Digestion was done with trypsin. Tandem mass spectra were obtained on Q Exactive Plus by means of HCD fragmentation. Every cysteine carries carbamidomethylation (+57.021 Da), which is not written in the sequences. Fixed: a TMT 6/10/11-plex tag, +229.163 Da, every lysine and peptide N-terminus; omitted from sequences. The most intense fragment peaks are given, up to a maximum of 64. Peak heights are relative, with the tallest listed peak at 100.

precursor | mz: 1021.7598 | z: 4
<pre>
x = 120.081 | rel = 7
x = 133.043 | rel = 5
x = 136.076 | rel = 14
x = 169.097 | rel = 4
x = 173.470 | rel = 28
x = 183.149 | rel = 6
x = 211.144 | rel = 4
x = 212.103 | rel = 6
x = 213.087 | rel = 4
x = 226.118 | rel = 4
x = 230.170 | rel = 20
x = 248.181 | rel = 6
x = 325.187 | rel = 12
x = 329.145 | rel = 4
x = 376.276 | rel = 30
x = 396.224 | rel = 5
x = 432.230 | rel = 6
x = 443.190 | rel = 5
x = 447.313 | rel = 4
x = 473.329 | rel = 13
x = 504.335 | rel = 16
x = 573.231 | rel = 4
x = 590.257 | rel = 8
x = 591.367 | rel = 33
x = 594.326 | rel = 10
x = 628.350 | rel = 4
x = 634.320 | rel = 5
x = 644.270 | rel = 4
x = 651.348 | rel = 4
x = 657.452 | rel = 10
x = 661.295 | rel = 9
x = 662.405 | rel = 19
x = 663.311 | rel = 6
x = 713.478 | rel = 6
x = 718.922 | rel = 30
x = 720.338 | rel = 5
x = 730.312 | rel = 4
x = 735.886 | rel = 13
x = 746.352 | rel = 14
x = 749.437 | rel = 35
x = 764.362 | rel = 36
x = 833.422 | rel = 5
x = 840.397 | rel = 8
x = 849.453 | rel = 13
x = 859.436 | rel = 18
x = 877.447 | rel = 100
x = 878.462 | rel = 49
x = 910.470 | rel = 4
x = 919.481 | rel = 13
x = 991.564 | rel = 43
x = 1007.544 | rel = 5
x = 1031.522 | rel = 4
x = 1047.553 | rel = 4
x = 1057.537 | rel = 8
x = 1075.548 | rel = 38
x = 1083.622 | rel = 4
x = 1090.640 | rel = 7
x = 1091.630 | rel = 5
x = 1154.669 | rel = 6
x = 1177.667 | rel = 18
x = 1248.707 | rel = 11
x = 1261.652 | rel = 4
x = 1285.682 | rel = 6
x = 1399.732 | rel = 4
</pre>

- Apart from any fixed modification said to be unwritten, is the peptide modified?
  The answer is no.

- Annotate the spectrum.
  376.276 is y1 | 504.335 is y2 | 591.367 is y3 | 662.405 is y4 | 749.437 is y5 | 991.564 is y7 | 1090.640 is y8 | 1177.667 is y9 | 1248.707 is y10 | 919.481 is y16^2 | 432.230 is b2 | 663.311 is b5 | 764.362 is b6 | 877.447 is b7 | 1075.548 is b9 | 1285.682 is b11 | 1399.732 is b12 | 910.470 is y16-H2O^2 | 746.352 is b6-H2O | 859.436 is b7-H2O | 1057.537 is b9-H2O | 849.453 is a7 | 1047.553 is a9 | 183.149 is int IP-CO | 211.144 is int IP | 325.187 is int PLN | 329.145 is int PSGS | 396.224 is int PLNA | 443.190 is int PSGSN | 590.257 is int PSGSNF | 594.326 is int PTPLNA | 120.081 is imm F | 230.170 is cleaved tag

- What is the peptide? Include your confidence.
  SDSGSTIPTPLNAGVETSSSEPSGSNFASVLESASQK 0.99

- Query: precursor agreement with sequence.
  That is an error of -1.8 ppm, since the calculated m/z is 1021.7616.

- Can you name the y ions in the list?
  y1, y2, y3, y4, y5, y7, y8, y9, y10 and y16.

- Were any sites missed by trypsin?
  None were missed.